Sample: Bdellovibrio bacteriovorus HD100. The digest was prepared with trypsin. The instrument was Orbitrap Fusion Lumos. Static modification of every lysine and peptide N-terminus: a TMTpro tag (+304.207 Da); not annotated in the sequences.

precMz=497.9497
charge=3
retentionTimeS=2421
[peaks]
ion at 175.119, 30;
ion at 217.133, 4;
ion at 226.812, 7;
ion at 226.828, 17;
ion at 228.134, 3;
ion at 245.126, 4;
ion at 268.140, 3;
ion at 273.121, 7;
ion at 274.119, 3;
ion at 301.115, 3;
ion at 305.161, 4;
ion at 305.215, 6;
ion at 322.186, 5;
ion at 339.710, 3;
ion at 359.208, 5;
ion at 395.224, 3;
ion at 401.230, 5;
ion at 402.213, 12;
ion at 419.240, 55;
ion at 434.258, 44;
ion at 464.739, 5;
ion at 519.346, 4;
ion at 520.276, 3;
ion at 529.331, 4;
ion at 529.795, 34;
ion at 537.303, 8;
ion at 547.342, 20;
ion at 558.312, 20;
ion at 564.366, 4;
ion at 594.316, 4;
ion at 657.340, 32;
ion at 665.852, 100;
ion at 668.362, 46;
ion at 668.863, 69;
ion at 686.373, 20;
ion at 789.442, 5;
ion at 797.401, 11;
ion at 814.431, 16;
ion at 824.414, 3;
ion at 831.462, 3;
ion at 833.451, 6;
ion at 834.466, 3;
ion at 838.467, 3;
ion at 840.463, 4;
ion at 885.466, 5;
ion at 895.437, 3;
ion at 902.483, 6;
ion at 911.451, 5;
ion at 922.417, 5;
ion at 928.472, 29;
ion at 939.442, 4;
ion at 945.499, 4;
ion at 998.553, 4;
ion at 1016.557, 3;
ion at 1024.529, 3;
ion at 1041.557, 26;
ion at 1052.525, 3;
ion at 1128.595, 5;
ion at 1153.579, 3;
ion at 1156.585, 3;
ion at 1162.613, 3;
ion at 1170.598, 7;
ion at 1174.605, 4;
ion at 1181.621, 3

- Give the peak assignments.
  y(1) +R	175.119
y(2) +F	322.186
y(3) +P	419.240
y(6) +QQR	831.462
y(7) +N	945.499
y(8)²⁺ +L	529.795
b(1) +E	434.258
b(2) +L	547.342
b(4) +NQ	789.442
b(6)²⁺ +QR	537.303
y(2)-NH3	305.161
y(3)-H2O	401.230
y(3)-NH3	402.213
y(4)-NH3	558.312
y(5)-NH3	686.373
y(6)-NH3	814.431
y(7)-NH3	928.472
y(7)-NH3²⁺	464.739
y(8)-NH3	1041.557
b(2)-H2O	529.331
a(2)	519.346
internal-PF-CO	217.133
internal-LN	228.134
internal-PF	245.126
cleaved tag	305.215

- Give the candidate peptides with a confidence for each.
  ELNQQRPFR, 99%

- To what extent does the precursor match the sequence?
  From the calculated m/z, 497.9499, an error of -0.4 ppm follows.

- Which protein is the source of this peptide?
  Orotidine 5'-phosphate decarboxylase (pyrF, Q6MIZ8), residues 112 to 120.

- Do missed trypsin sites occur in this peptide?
  No, none.